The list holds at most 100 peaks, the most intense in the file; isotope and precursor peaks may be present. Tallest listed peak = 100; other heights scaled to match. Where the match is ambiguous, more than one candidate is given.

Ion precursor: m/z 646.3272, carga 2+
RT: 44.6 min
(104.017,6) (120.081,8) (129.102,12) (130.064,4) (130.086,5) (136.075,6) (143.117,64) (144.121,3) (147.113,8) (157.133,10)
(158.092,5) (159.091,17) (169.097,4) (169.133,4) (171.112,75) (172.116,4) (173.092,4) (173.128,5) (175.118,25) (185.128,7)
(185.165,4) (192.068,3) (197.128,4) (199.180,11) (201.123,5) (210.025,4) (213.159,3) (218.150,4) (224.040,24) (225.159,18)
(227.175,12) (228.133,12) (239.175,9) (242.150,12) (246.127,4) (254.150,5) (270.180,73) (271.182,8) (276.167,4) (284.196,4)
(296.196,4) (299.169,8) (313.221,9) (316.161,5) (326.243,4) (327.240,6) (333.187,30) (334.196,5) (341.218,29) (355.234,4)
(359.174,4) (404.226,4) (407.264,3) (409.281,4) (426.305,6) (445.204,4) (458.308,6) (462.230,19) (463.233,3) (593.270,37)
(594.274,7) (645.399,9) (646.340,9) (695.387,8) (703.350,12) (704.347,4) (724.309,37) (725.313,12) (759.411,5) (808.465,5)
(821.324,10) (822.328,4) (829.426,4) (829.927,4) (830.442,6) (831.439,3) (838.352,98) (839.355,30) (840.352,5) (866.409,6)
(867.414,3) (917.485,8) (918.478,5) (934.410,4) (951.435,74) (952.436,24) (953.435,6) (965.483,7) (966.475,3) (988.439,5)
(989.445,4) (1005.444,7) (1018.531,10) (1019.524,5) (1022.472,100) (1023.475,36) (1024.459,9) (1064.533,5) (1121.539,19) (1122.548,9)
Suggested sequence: GLVALNMMEGTR
Est. probability: 99%
Formula: C53H94N16O17S2 | Intensity explained: 71% | Stretches of unproven order: G1-L2
Assigned peaks: 143.117 a2 | 144.121 a2 13C | 157.133 int. AL-CO | 158.092 y1-NH3 | 171.112 b2 | 172.116 b2 13C | 175.118 y1 | 185.128 int. AL | 185.165 int. LV-CO | 213.159 int. LV | 228.133 int. LN | 270.180 b3 | 271.182 b3 13C | 276.167 y2 | 284.196 int. LVA | 299.169 int. ALN | 313.221 a4 | 316.161 y3-NH3 | 333.187 y3 | 341.218 b4 | 359.174 int. LNM | 445.204 y4-NH3 | 462.230 y4 | 463.233 y4 13C | 593.270 y5 | 594.274 y5 13C | 724.309 y6 | 725.313 y6 13C | 821.324 y7-NH3 | 822.328 y7-NH3 13C | 838.352 y7 | 839.355 y7 13C | 840.352 y7 13C2 | 934.410 y8-NH3 | 951.435 y8 | 952.436 y8 13C | 953.435 y8 13C2 | 1005.444 y9-NH3 | 1022.472 y9 | 1023.475 y9 13C | 1121.539 y10 | 1122.548 y10 13C

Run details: The protease here was trypsin. Acquisition instrument: Q Exactive HF.